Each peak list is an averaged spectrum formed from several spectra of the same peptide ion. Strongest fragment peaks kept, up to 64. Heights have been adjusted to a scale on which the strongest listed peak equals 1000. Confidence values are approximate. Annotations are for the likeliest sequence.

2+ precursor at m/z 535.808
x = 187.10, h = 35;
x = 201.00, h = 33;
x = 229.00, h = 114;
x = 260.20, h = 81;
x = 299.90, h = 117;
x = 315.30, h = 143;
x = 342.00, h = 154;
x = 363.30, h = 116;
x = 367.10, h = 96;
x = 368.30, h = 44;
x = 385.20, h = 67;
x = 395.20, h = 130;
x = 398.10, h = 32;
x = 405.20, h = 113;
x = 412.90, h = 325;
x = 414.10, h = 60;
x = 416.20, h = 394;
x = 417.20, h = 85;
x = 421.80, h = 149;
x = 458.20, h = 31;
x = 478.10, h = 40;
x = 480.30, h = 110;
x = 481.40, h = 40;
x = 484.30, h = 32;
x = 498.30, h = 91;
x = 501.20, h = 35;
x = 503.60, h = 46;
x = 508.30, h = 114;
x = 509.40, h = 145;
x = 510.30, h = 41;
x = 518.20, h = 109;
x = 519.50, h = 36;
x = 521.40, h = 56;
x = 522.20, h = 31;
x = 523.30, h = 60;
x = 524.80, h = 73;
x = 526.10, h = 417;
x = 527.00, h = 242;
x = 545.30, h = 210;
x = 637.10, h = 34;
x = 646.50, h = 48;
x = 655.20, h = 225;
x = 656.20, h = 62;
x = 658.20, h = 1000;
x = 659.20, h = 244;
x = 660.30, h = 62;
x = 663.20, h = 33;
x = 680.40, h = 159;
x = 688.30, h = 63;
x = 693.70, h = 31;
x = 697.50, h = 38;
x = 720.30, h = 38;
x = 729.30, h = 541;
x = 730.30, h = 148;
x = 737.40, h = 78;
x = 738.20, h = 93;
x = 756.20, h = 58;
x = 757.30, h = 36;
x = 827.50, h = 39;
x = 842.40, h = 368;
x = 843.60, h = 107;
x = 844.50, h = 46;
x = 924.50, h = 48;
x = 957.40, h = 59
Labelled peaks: 315.30 y3, 416.20 y4, 545.30 y5, 658.20 y6, 729.30 y7, 842.40 y8, 421.80 y8²⁺, 957.40 y9, 229.00 b2, 342.00 b3, 526.10 b5, 655.20 b6, 756.20 b7, 924.50 b9, 398.10 y4-H2O, 395.20 b4-H2O, 508.30 b5-H2O, 637.10 b6-H2O, 738.20 b7-H2O, 385.20 a4, 412.90 b4 or y8-H2O²⁺, 417.20 y4 13C, 656.20 b6 13C, 659.20 y6 13C, 730.30 y7 13C, 757.30 b7 13C, 843.60 y8 13C
Top candidate: LDLALETPAK, 99%
Modified residues: none
Molecular formula: C48H83N11O16
Calculated monoisotopic mass: 1069.6019 Da
From protein: Alpha-2-macroglobulin (yfhM, P76578)

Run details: Sampled organism(s): Escherichia coli. Fragmentation by CID. The fragment scans are low resolution (about ±0.5 m/z).